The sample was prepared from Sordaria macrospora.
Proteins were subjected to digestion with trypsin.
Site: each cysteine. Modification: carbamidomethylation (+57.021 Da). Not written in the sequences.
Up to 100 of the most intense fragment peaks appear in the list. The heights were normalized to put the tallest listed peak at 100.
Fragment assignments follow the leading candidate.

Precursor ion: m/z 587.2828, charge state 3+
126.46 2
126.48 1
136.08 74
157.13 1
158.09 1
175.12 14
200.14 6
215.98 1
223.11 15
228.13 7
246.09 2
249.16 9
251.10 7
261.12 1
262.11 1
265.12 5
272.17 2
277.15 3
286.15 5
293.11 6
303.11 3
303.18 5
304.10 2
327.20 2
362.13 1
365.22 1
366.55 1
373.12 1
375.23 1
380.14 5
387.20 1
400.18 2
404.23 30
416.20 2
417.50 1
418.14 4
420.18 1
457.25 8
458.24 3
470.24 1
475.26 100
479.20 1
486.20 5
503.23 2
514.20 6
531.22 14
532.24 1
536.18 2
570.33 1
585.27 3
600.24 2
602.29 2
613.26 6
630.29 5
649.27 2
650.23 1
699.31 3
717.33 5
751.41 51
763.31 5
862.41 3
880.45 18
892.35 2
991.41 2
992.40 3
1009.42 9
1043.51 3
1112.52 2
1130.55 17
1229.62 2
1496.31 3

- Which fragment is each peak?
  {"immonium Y": 136.08, "y1-NH3": 158.09, "y1": 175.12, "internal NL-CO": 200.14, "internal SY-CO": 223.11, "internal NL": 228.13, "internal MN": 246.09, "internal YI-CO": 249.16, "internal SY": 251.10, "internal YE-CO": 265.12, "internal YI": 277.15, "y2-NH3": 286.15, "internal YE": 293.11, "internal GMN": 303.11, "y2": 303.18, "b3": 304.10, "internal NLV": 327.20, "internal SYE-H2O": 362.13, "internal SYE": 380.14, "y3-NH3": 387.20, "y3": 404.23, "internal GMNL": 416.20, "b4": 418.14, "y4-H2O": 457.25, "y4-NH3": 458.24, "y4": 475.26, "a5": 503.23, "b5-NH3": 514.20, "b5": 531.22, "y5-H2O": 570.33, "a6": 602.29, "b6-NH3": 613.26, "b6": 630.29, "b7-H2O": 699.31, "b7": 717.33, "y6": 751.41, "y7": 880.45, "b9-H2O": 991.41, "b9-NH3": 992.40, "b9": 1009.42, "y8": 1043.51, "y9": 1130.55, "y10": 1229.62}

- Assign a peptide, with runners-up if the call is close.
  1) DGMNLVSYEYIATQR, near certain

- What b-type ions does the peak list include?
  b3, b4, b5, b6, b7 and b9.

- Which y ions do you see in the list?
  y1, y2, y3, y4, y6, y7, y8, y9 and y10.